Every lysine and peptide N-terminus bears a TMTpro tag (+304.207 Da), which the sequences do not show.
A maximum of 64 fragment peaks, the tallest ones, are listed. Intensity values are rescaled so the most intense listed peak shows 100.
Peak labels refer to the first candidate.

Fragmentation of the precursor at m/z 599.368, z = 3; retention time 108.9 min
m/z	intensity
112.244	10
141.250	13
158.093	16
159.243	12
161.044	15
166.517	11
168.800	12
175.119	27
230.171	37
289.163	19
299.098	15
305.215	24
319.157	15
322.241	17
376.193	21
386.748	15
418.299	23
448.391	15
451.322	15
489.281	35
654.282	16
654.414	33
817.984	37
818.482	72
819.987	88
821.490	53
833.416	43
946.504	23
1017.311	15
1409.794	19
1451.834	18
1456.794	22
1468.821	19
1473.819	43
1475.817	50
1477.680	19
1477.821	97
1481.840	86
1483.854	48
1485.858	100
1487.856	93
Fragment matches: 158.093 (y1-NH3+); 175.119 (y1+); 289.163 (y3+); 305.215 (whole tag); 376.193 (y4+); 418.299 (b1+); 489.281 (y5+); 654.414 (b6++); 833.416 (y8+); 946.504 (y9+)
Candidates:
#1 LKLSQELSGGR, probability 0.99
Calculated monoisotopic mass: 1795.0813 Da | Matched intensity: 19% | Cleavages seen: 7 of 10 | Protein's organism: Mus musculus | Observed mass: 1795.082 Da

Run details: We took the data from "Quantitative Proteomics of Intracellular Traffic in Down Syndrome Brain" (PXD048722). This sample is of Mus musculus origin. Conditions of this sample: strain: Ts65Dn x B6C3F1 offspring; material: cerebral cortex synaptic fraction; extract: Triton-insoluble synaptic fraction. Cleavage enzyme: trypsin. Source instrument: Orbitrap Fusion.